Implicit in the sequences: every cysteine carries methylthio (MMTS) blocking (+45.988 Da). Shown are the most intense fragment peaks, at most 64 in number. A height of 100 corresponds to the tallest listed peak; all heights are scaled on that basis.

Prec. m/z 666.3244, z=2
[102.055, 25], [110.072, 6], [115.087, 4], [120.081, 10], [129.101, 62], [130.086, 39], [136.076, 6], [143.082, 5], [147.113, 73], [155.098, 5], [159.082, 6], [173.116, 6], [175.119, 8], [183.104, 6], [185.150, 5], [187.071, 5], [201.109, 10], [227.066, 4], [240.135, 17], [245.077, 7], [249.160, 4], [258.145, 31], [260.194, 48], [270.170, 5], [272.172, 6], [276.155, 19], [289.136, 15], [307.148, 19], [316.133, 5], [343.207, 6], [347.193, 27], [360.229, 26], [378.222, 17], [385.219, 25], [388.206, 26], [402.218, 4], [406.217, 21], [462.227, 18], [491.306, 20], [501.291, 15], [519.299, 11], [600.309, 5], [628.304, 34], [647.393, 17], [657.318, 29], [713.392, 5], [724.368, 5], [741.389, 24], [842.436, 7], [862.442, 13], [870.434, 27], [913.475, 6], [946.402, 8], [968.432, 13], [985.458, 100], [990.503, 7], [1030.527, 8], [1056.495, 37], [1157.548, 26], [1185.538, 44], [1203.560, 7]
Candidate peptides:
1) RLDNELEDAEK | 0.99
Theoretical neutral mass: 1330.6365 Da
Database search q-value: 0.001
From protein: 26S proteasome non-ATPase regulatory subunit 6 (PSMD6, A0A8V0Z6E1)
Protein's organism: Gallus gallus
Identified fragments:
* 102.055 = E immonium
* 129.101 = y1-H2O
* 130.086 = y1-NH3
* 147.113 = y1
* 187.071 = internal-DA
* 227.066 = internal-ED-H2O
* 245.077 = internal-ED
* 258.145 = y2-H2O
* 276.155 = y2
* 347.193 = y3
* 385.219 = b3
* 600.309 = a5
* 628.304 = b5
* 657.318 = precursor-H2O(2+)
* 713.392 = a6
* 724.368 = b6-NH3
* 741.389 = b6
* 842.436 = a7
* 870.434 = b7
* 968.432 = b8-NH3
* 985.458 = b8
* 1056.495 = b9
* 1157.548 = a10
* 1185.538 = b10

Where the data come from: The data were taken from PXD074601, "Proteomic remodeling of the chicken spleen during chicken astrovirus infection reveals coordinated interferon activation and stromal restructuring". Sample from Gallus gallus. Digestion enzyme: trypsin. The data come from Q Exactive.